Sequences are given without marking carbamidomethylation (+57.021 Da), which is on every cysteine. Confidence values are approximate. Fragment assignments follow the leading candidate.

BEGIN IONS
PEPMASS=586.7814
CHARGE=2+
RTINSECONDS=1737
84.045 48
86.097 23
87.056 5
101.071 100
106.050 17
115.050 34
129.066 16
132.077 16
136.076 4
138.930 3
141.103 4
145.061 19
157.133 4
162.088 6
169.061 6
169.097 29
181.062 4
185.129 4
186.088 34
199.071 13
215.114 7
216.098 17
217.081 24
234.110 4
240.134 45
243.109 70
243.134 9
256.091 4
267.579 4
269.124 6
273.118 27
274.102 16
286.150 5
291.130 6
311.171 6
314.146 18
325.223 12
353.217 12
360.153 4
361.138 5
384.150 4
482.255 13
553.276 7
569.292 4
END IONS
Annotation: imm E-H2O = 84.045, imm L/I = 86.097, a2 = 87.056, imm Q = 101.071, y1 = 106.050, b2 = 115.050, a3 = 215.114, y2-H2O = 216.098, y2-NH3 = 217.081, y2 = 234.110, internal APA = 240.134, b3 = 243.109, y3-H2O = 273.118, y3-NH3 = 274.102, a4 = 286.150, y3 = 291.130, internal APAA = 311.171, b4 = 314.146, internal PAAI = 353.217, y4-H2O = 360.153, y4-NH3 = 361.138, b7 = 553.276, internal PAAIES = 569.292
Best hit: GGQAPAAIESGQS (99%)
Molecular formula: C47H77N15O20 | Monoisotopic mass: 1171.5469 Da | Mass error: +1.1 ppm | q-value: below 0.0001 | Order not fixed by the main ion series: P5-A7, I8-S10

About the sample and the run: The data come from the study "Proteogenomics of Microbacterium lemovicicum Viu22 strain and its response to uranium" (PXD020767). Species: Microbacterium sp. LEw-1055. Experimental condition: strain: Viu22. The digesting enzyme was trypsin. MS/MS acquired on Q Exactive HF.